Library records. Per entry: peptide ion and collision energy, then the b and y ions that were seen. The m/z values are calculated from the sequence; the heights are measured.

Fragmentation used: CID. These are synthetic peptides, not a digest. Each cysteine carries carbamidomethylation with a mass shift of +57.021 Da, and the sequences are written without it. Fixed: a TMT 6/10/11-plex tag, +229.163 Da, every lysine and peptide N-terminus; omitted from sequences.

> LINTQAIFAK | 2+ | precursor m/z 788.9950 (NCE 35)
343.254 / 570 b1
376.276 / 520 y1
447.313 / 480 y2
456.338 / 510 b2
504.308 / 10 y7^2+
570.381 / 500 b3
594.381 / 1000 y3
617.871 / 60 y9^2+
671.429 / 270 b4
707.465 / 540 y4
778.502 / 440 y5
799.488 / 370 b5
870.525 / 580 b6
906.561 / 310 y6
983.609 / 620 b7
1007.609 / 470 y7
1121.652 / 710 y8
1130.677 / 310 b8
1201.714 / 340 b9
1234.736 / 600 y9

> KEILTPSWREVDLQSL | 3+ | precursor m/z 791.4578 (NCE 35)
294.218 / 48 b1^2+
358.739 / 619 b2^2+
415.281 / 310 b3^2+
471.823 / 500 b4^2+
522.347 / 619 b5^2+
575.304 / 24 y5
587.428 / 48 b1
614.389 / 143 b7^2+
616.817 / 24 y10^2+
665.344 / 48 y11^2+
674.372 / 24 y6
707.429 / 71 b8^2+
715.867 / 71 y12^2+
716.471 / 95 b2
772.409 / 71 y13^2+
828.951 / 24 y14^2+
829.555 / 71 b3
850.001 / 119 b10^2+
899.535 / 167 b11^2+
942.639 / 143 b4
957.048 / 786 b12^2+
959.516 / 95 y8
1013.591 / 524 b13^2+
1043.687 / 143 b5
1077.620 / 1000 b14^2+
1121.136 / 24 b15^2+
1145.595 / 48 y9
1329.680 / 238 y11
1413.851 / 24 b8
1430.727 / 71 y12
1543.812 / 48 y13

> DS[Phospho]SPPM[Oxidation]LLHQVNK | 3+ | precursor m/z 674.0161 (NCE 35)
345.197 / 340 b1
359.226 / 70 y4^2+
376.276 / 740 y1
427.756 / 540 y5^2+
484.298 / 110 y6^2+
490.319 / 720 y2
512.195 / 270 b2
540.840 / 100 y7^2+
589.387 / 1000 y3
599.228 / 130 b3
614.358 / 420 y8^2+
652.301 / 210 b9^2+
662.884 / 260 y9^2+
696.280 / 70 b4
711.410 / 430 y10^2+
716.331 / 690 b10^2+
717.446 / 890 y4
754.926 / 820 y11^2+
765.865 / 160 b11^2+
793.333 / 20 b5
822.886 / 150 b12^2+
838.426 / 360 y12^2+
854.505 / 490 y5
940.368 / 110 b6
967.589 / 60 y6
1053.453 / 100 b7
1080.673 / 30 y7
1166.537 / 230 b8
1303.595 / 20 b9

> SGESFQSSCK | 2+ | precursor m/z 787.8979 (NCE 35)
317.202 / 150 b1
374.224 / 180 b2
376.276 / 410 y1
493.252 / 20 y6^2+
503.266 / 550 b3
536.306 / 290 y2
590.298 / 310 b4
623.338 / 380 y3
629.800 / 50 y9^2+
710.370 / 730 y4
737.367 / 270 b5
838.429 / 400 y5
865.425 / 590 b6
952.457 / 250 b7
985.497 / 420 y6
1039.489 / 130 b8
1072.529 / 1000 y7
1199.520 / 180 b9
1201.572 / 80 y8
1258.594 / 440 y9

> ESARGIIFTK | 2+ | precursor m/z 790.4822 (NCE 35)
359.213 / 100 b1
365.706 / 10 b5^2+
376.276 / 310 y1
446.245 / 60 b2
477.323 / 250 y2
478.790 / 50 b7^2+
517.282 / 60 b3
532.345 / 40 y7^2+
552.324 / 40 b8^2+
567.863 / 100 y8^2+
602.848 / 130 b9^2+
611.379 / 1000 y9^2+
624.392 / 370 y3
673.383 / 260 b4
730.405 / 70 b5
737.476 / 340 y4
843.489 / 110 b6
850.560 / 90 y5
907.581 / 510 y6
956.573 / 180 b7
1063.682 / 50 y7
1103.641 / 150 b8
1134.720 / 30 y8
1204.689 / 190 b9
1221.752 / 140 y9

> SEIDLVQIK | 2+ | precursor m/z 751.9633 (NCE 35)
317.202 / 50 b1
376.276 / 350 y1
446.245 / 290 b2
489.360 / 250 y2
559.329 / 140 b3
617.418 / 360 y3
674.356 / 1000 b4
716.487 / 220 y4
787.440 / 280 b5
829.571 / 630 y5
886.508 / 320 b6
944.598 / 220 y6
1014.567 / 260 b7
1057.682 / 150 y7
1127.651 / 170 b8
1186.724 / 50 y8

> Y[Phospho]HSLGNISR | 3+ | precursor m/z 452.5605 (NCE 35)
131.579 / 10 y2^2+
175.119 / 100 y1
245.143 / 10 y4^2+
262.151 / 100 y2
305.633 / 500 b2^2+
330.195 / 50 y6^2+
349.149 / 460 b3^2+
373.711 / 80 y7^2+
375.235 / 100 y3
405.691 / 200 b4^2+
434.202 / 360 b5^2+
442.241 / 60 y8^2+
473.200 / 30 b1
489.278 / 200 y4
491.223 / 200 b6^2+
546.299 / 1000 y5
547.765 / 400 b7^2+
591.281 / 90 b8^2+
610.259 / 240 b2
659.383 / 210 y6
697.291 / 30 b3
746.416 / 120 y7

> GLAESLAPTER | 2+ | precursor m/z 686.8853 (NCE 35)
287.192 / 170 b1
304.162 / 20 y2
387.211 / 10 y7^2+
400.276 / 240 b2
471.313 / 220 b3
502.262 / 220 y4
573.299 / 190 y5
600.355 / 520 b4
773.415 / 550 y7
800.472 / 510 b6
871.509 / 1000 b7
902.458 / 190 y8
973.495 / 300 y9
1069.609 / 40 b9
1086.579 / 90 y10
1198.652 / 200 b10

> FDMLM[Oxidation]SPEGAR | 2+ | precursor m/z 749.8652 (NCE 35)
303.178 / 200 y3
492.266 / 1000 b2
1007.465 / 600 y9
1196.553 / 400 b8

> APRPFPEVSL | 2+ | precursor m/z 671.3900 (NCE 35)
219.134 / 30 y2
301.207 / 130 b1
318.202 / 40 y3
399.745 / 40 b5^2+
448.271 / 30 b6^2+
512.792 / 1000 b7^2+
544.298 / 90 y5
554.361 / 100 b3
562.327 / 410 b8^2+
605.843 / 540 b9^2+
788.419 / 50 y7
798.482 / 90 b5
1024.578 / 130 b7
1041.573 / 330 y9
1123.646 / 90 b8
1210.678 / 10 b9

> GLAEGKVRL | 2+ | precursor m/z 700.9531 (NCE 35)
287.192 / 210 b1
288.203 / 40 y2
372.768 / 190 y4^2+
387.271 / 40 y3
400.276 / 310 b2
401.279 / 230 y5^2+
465.800 / 10 y6^2+
471.313 / 260 b3
501.319 / 50 y7^2+
507.821 / 140 b6^2+
557.861 / 230 y8^2+
600.355 / 950 b4
635.406 / 930 b8^2+
657.377 / 90 b5
744.529 / 40 y4
801.551 / 1000 y5
930.593 / 230 y6
1001.630 / 390 y7
1014.635 / 80 b6
1113.703 / 120 b7
1114.715 / 180 y8